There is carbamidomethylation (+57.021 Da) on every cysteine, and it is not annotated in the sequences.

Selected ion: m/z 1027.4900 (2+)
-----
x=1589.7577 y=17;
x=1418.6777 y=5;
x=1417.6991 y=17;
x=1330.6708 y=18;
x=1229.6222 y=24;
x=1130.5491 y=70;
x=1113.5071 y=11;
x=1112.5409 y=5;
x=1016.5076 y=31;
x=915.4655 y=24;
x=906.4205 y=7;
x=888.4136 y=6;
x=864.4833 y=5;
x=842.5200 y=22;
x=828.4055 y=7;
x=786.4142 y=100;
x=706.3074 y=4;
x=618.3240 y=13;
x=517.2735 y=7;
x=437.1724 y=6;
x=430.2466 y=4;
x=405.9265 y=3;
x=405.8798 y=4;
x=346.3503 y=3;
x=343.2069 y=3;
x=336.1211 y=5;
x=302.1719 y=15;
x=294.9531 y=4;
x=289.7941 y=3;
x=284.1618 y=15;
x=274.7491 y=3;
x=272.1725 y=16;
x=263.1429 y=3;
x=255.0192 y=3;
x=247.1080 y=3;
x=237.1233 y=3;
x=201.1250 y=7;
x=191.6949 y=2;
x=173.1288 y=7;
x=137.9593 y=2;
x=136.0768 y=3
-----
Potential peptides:
1) SLTYGDSTVNTEPATSSAPR (very high)
Explained intensity: 84%
Precursor neutral mass: 2052.965 Da
Assignments:
272.1725  y2
343.2069  y3
430.2466  y4
517.2735  y5
618.3240  y6
786.4142  y8
915.4655  y9
1016.5076  y10
1130.5491  y11
1229.6222  y12
1330.6708  y13
1417.6991  y14
1589.7577  y16
201.1250  b2
302.1719  b3
1112.5409  y11-H2O
1113.5071  y11-NH3
284.1618  b3-H2O
706.3074  b7-H2O
906.4205  b9-H2O
173.1288  a2
336.1211  internal YGD
437.1724  internal TYGD
136.0768  immonium Y

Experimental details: The sample comes from Homo sapiens. Fragmentation by HCD.